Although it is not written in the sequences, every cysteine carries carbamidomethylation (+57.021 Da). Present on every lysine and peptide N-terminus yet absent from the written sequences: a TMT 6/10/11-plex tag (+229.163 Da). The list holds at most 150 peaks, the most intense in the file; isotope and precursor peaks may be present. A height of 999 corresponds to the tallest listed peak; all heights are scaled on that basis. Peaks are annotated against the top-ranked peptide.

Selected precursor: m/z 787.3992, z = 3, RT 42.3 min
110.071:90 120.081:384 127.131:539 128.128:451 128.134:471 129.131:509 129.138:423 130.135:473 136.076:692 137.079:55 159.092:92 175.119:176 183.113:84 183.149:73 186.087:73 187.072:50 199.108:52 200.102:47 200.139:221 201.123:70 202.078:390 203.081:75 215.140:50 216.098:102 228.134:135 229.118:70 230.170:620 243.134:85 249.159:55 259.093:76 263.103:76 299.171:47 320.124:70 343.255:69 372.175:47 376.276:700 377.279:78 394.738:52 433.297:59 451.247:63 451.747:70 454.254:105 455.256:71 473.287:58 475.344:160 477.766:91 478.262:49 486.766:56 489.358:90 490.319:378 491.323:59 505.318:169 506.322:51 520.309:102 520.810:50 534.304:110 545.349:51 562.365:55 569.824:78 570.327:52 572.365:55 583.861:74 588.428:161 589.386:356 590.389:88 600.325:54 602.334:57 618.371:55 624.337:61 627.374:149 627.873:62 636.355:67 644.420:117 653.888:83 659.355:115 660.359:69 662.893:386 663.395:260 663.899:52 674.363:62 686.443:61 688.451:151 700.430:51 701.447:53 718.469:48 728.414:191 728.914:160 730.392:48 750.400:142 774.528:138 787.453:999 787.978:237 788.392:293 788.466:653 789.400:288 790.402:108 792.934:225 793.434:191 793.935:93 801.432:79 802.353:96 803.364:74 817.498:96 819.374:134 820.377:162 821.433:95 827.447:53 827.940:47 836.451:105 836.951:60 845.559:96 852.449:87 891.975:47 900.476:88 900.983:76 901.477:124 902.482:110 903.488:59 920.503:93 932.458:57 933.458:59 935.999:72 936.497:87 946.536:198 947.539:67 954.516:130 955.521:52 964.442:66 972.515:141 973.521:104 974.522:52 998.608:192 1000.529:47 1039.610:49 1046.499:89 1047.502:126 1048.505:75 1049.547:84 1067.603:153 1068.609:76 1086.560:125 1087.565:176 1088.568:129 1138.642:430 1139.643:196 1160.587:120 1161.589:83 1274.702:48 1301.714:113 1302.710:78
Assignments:
175.119	y1
454.254	y4
819.374	y7
932.458	y8
1047.502	y9
1160.587	y10
659.355	b4
901.477	b6
972.515	b7
1086.560	b8
802.353	y7-NH3
954.516	b7-H2O
110.071	Imm-H
136.076	Imm-Y
230.170	intact tag
127.131	reporter
128.128	reporter
128.134	reporter
129.131	reporter
129.138	reporter
130.135	reporter
137.079	Imm-Y isotope
660.359	b4 isotope
820.377	y7 isotope
902.482	b6 isotope
903.488	b6 2nd isotope
933.458	y8 isotope
955.521	b7-H2O isotope
973.521	b7 isotope
974.522	b7 2nd isotope
1048.505	y9 isotope
1087.565	b8 isotope
1088.568	b8 2nd isotope
1161.589	y10 isotope
Candidate: SLNDEIANILN[Deamidated]ISYDAAHR selected as M+1 (40%); else SLNDEIAN[Deamidated]ILN[Deamidated]ISYDAAHR (25%)
The extra dalton could be deamidation or an isotope peak.

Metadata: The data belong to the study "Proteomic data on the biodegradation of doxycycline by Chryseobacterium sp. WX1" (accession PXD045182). The sample was prepared from Chryseobacterium sp. P567. Recorded for this sample: strain: WX1; material: cells; time: 24 h; medium: doxycycline degradation medium. Proteolytic enzyme: trypsin. Acquired on Orbitrap Exploris 480 with HCD.